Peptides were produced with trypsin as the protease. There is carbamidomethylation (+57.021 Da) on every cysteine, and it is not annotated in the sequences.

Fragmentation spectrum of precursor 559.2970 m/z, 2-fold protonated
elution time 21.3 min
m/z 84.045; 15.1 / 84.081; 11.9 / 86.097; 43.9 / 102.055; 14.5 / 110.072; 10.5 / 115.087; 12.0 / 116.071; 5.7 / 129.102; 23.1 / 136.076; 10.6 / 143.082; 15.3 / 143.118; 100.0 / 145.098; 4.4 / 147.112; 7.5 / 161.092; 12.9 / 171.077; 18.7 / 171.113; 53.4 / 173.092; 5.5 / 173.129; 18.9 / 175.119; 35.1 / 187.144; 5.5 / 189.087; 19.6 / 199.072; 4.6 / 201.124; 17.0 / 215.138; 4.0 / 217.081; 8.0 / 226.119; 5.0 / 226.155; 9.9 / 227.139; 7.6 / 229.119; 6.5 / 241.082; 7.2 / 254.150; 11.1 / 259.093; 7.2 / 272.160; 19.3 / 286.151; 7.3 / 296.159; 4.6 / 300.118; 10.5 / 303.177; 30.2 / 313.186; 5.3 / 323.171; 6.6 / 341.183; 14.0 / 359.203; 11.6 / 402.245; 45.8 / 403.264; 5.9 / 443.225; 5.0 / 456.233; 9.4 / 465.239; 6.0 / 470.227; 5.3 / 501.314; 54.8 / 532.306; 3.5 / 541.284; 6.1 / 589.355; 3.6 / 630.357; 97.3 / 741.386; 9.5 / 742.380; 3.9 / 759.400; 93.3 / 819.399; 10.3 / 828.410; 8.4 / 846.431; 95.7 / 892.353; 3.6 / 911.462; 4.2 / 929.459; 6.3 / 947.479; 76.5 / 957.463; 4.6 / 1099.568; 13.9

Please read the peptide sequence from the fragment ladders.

The precursor is at m/z 559.2970, its charge is 2+, and its neutral mass is 1116.579 Da.

y series, C-terminal residue first, counted from water plus a proton (19.018):
y1 175.119: +156.101 = R
y2 303.177: +128.058 = Q
y3 402.245: +99.068 = V
y4 501.314: +99.069 = V
y5 630.357: +129.043 = E
y6 759.400: +129.043 = E
y7 846.431: +87.031 = S
y8 947.479: +101.048 = T
From the last y ion up to MH+: 170.11 = a gap that may be A + V, or G + L/I (this step gives no order)

b-ion ladder, read starting at the N-terminus, from a single proton (1.007):
b2 171.113: +170.106 = a gap that may be A + V, or G + L/I (this step gives no order)
b3 272.160: +101.047 = T

Combined: <gap 170.106>TSEEVVQR. These steps give only the mass of each gap.

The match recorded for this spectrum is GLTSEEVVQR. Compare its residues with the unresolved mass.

The gap of 170.106 is GL, calculated 170.106.
The peptide's calculated mass is 1116.578 Da.

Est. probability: 0.99
Matched peaks: a2+ = 143.118, y5+ = 630.357, y7+ = 846.431, y6+ = 759.400, y8+ = 947.479, y4+ = 501.314, b2+ = 171.113, y3+ = 402.245, imm. L/I = 86.097, y1+ = 175.119, y2+ = 303.177, internal TS = 189.087, b3+ = 272.160, internal TS-H2O = 171.077, internal EV-CO = 201.124, imm. E-H2O = 84.045, imm. E = 102.055, b4-H2O+ = 341.183, internal TS-CO = 161.092, b3-H2O+ = 254.150, y6-H2O+ = 741.386, internal SE = 217.081, y2-NH3+ = 286.151, internal EE-H2O = 241.082, internal EE = 259.093, internal EV = 229.119, y8-H2O++ = 465.239, internal LT-CO = 187.144, b5-H2O+ = 470.227, internal SE-H2O = 199.072, internal LT = 215.138, y6-NH3+ = 742.380